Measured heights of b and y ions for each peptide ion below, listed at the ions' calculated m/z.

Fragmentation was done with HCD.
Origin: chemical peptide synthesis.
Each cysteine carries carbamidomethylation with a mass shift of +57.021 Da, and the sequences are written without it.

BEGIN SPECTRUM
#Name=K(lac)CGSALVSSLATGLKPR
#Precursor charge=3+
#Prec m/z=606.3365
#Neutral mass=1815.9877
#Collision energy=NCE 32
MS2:
175.119 825 (y1)
272.172 557 (y2)
285.690 56 (y5++)
336.214 333 (y6++)
371.732 101 (y7++)
394.702 97 (b7++)
400.267 211 (y3)
418.175 338 (b3)
428.274 236 (y8++)
471.790 104 (y9++)
481.734 17 (b9++)
505.208 51 (b4)
513.351 67 (y4)
515.306 287 (y10++)
564.840 86 (y11++)
570.372 583 (y5)
576.245 33 (b5)
621.382 56 (y12++)
652.829 23 (b13++)
656.901 43 (y13++)
671.420 999 (y6)
689.329 54 (b6)
700.417 111 (y14++)
728.928 666 (y15++)
742.457 815 (y7)
808.943 148 (y16++)
821.945 46 (b16++)
855.541 253 (y8)
875.429 103 (b8)
942.573 210 (y9)
962.461 24 (b9)
1029.605 544 (y10)
1128.674 221 (y11)
1241.758 62 (y12)
END SPECTRUM

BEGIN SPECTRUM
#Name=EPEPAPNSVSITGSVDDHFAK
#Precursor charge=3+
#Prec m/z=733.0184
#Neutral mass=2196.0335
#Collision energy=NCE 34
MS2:
147.113 913 (y1)
183.113 204 (y3++)
218.150 215 (y2)
227.103 659 (b2)
365.218 209 (y3)
538.754 198 (y10++)
617.304 210 (y5)
638.812 133 (y12++)
732.331 999 (y6)
831.400 130 (y7)
837.410 280 (y16++)
918.432 234 (y8)
975.453 704 (y9)
990.453 221 (b19++)
1076.501 970 (y10)
1189.585 164 (y11)
1276.617 838 (y12)
END SPECTRUM

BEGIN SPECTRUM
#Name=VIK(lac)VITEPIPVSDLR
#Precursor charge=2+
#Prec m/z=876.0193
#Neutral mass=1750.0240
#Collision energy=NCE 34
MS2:
175.119 185 (y1)
213.160 89 (b2)
288.203 484 (y2)
403.230 108 (y3)
413.276 999 (b3)
428.263 14 (b7++)
490.262 29 (y4)
512.344 177 (b4)
625.428 18 (b5)
686.383 262 (y6)
799.467 22 (y7)
896.520 959 (y8)
1025.563 201 (y9)
1126.610 628 (y10)
1239.694 574 (y11)
1338.763 341 (y12)
1538.879 48 (y13)
END SPECTRUM

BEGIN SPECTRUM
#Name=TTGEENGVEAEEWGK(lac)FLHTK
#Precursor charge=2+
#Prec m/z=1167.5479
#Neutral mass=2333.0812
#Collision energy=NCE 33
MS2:
147.113 179 (y1)
203.103 265 (b2)
248.160 390 (y2)
385.219 722 (y3)
498.303 574 (y4)
645.372 407 (y5)
845.488 223 (y6)
902.509 596 (y7)
1088.589 764 (y8)
1217.631 410 (y9)
1346.674 353 (y10)
1417.711 999 (y11)
1546.754 943 (y12)
1645.822 317 (y13)
END SPECTRUM

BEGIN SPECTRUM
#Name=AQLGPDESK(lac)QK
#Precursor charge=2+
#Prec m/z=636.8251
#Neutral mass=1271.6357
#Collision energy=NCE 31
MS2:
147.113 140 (y1)
200.103 999 (b2)
275.171 66 (y2)
313.187 91 (b3)
370.208 27 (b4)
452.225 182 (y7++)
475.287 99 (y3)
480.735 157 (y8++)
537.277 60 (y9++)
562.320 88 (y4)
582.288 2 (b6)
601.307 16 (y10++)
691.362 89 (y5)
711.331 6 (b7)
806.389 69 (y6)
903.442 354 (y7)
960.463 622 (y8)
998.479 5 (b9)
1073.547 410 (y9)
END SPECTRUM

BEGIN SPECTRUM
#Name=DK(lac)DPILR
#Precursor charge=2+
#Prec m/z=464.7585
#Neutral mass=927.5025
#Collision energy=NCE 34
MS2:
175.119 181 (y1)
249.674 22 (y4++)
288.203 98 (y2)
316.150 102 (b2)
401.287 34 (y3)
407.245 6 (y6++)
431.177 58 (b3)
498.340 999 (y4)
528.230 2 (b4)
613.367 237 (y5)
641.314 3 (b5)
813.483 5 (y6)
END SPECTRUM

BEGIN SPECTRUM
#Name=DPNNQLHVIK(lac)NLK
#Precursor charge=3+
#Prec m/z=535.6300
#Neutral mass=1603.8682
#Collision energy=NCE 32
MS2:
147.113 999 (y1)
213.087 221 (b2)
260.197 320 (y2)
287.682 21 (y4++)
327.130 128 (b3)
344.224 81 (y5++)
374.240 162 (y3)
410.191 111 (b7++)
462.287 501 (y7++)
518.829 202 (y8++)
569.231 71 (b5)
574.356 700 (y4)
582.859 119 (y9++)
639.880 331 (y10++)
682.315 64 (b6)
687.440 605 (y5)
696.902 660 (y11++)
729.889 40 (b12++)
745.428 170 (y12++)
786.508 504 (y6)
923.567 363 (y7)
1031.527 23 (b9)
1036.651 74 (y8)
1164.710 56 (y9)
1231.643 14 (b10)
END SPECTRUM

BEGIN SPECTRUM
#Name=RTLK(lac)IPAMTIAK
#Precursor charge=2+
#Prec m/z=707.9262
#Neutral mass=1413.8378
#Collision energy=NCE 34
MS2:
147.113 586 (y1)
218.150 822 (y2)
331.234 220 (y3)
371.240 22 (b3)
391.250 260 (b6++)
426.769 358 (b7++)
432.282 145 (y4)
492.289 66 (b8++)
542.813 276 (b9++)
563.322 62 (y5)
571.356 200 (b4)
684.440 855 (b5)
731.412 202 (y7)
852.530 571 (b7)
983.571 441 (b8)
1084.618 999 (b9)
1197.702 394 (b10)
1268.740 358 (b11)
END SPECTRUM

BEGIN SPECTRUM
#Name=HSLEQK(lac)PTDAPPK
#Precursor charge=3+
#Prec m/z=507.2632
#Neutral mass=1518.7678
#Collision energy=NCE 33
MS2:
147.113 165 (y1)
171.113 47 (y3++)
225.098 326 (b2)
244.166 252 (y2)
338.182 129 (b3)
341.218 999 (y3)
363.195 190 (y7++)
398.203 134 (b6++)
412.255 345 (y4)
463.253 12 (y8++)
467.225 282 (b4)
527.282 98 (y5)
595.283 450 (b5)
628.330 162 (y6)
725.383 964 (y7)
795.400 120 (b6)
925.499 10 (y8)
END SPECTRUM

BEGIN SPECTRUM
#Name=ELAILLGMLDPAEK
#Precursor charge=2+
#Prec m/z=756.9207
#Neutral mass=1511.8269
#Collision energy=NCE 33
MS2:
147.113 28 (y1)
243.134 269 (b2)
276.155 62 (y2)
314.171 422 (b3)
347.193 32 (y3)
427.255 243 (b4)
444.245 999 (y4)
540.339 109 (b5)
559.272 119 (y5)
653.423 9 (b6)
672.356 92 (y6)
710.445 13 (b7)
803.397 90 (y7)
841.485 8 (b8)
860.418 564 (y8)
973.502 345 (y9)
1069.596 5 (b10)
1086.586 286 (y10)
1199.670 69 (y11)
1270.708 52 (y12)
1366.729 2 (b13)
END SPECTRUM

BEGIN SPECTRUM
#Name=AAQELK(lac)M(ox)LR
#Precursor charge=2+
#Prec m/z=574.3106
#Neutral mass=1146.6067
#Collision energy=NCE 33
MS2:
143.081 387 (b2)
175.119 447 (y1)
271.140 236 (b3)
288.203 247 (y2)
318.181 68 (y4++)
374.723 183 (y5++)
400.183 172 (b4)
435.238 517 (y3)
503.273 31 (y7++)
513.267 45 (b5)
538.792 19 (y8++)
635.354 801 (y4)
748.439 668 (y5)
877.481 999 (y6)
1005.540 288 (y7)
END SPECTRUM

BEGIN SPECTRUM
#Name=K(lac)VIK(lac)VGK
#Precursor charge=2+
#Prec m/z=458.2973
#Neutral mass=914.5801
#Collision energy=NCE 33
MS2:
147.113 208 (y1)
204.134 436 (y2)
300.192 386 (b2)
303.203 659 (y3)
307.200 14 (b4++)
308.705 17 (y5++)
413.276 524 (b3)
503.319 482 (y4)
613.392 61 (b4)
616.403 999 (y5)
712.460 14 (b5)
715.471 340 (y6)
END SPECTRUM

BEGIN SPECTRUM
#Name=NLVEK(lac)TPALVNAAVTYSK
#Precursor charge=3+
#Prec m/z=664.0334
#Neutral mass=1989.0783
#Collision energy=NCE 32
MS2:
147.113 729 (y1)
199.108 497 (y3++)
228.134 999 (b2)
234.145 468 (y2)
327.203 611 (b3)
397.208 799 (y3)
427.224 329 (y8++)
427.735 71 (b7++)
463.253 188 (b8++)
498.256 604 (y4)
519.795 67 (b9++)
597.324 663 (y5)
617.346 300 (y12++)
626.351 92 (b11++)
656.361 220 (b5)
661.869 36 (b12++)
668.361 773 (y6)
697.388 28 (b13++)
739.398 784 (y7)
757.409 463 (b6)
832.449 15 (y15++)
853.441 883 (y8)
878.978 35 (b16++)
922.494 195 (b17++)
925.499 369 (b8)
952.510 436 (y9)
1038.583 187 (b9)
1065.594 63 (y10)
1136.631 57 (y11)
1137.651 100 (b10)
1233.684 222 (y12)
1251.694 13 (b11)
1322.731 61 (b12)
1334.731 51 (y13)
END SPECTRUM